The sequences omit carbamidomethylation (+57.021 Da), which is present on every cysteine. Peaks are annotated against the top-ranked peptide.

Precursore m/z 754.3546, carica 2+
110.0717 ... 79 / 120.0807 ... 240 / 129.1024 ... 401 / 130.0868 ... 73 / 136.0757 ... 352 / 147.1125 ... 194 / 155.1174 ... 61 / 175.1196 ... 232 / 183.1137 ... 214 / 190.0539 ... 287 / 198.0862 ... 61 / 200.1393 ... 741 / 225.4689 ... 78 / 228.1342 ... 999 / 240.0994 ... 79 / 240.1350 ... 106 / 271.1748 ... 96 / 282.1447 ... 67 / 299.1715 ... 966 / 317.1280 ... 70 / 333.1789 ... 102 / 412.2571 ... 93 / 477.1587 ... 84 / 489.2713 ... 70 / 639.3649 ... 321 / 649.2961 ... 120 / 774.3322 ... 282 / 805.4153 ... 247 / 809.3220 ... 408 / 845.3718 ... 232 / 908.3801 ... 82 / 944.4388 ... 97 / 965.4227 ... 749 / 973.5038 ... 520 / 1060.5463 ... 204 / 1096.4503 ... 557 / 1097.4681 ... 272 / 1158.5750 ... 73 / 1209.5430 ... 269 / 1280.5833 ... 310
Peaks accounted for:
147.1125  y(1) +K
333.1789  y(3) +EG
489.2713  y(5) +GV
649.2961  y(6) +C
809.3220  y(7) +C
908.3801  y(8) +V
965.4227  y(9) +G
1096.4503  y(10) +M
1209.5430  y(11) +L
1280.5833  y(12) +A
228.1342  b(2) +NL
299.1715  b(3) +A
412.2571  b(4) +L
129.1024  y(1)-H2O
130.0868  y(1)-NH3
282.1447  b(3)-NH3
200.1393  a(2)
271.1748  a(3)
317.1280  internal GVC
477.1587  internal GVCC
Ranking:
- NLALMGVCCGVEGK, probability 0.99
Elemental formula: C61H106N18O20S3
Bonds covered: 10 of 13
Residues whose order the peaks leave open: N1-L2, G10-V11, E12-G13

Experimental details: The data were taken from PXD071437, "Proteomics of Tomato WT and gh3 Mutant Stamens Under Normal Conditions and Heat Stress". The sample is from Solanum lycopersicum. Conditions of this sample: strain: Micro-Tom; material: stamens from 10 mm floral buds. Proteolytic enzyme: trypsin. MS used: Q Exactive.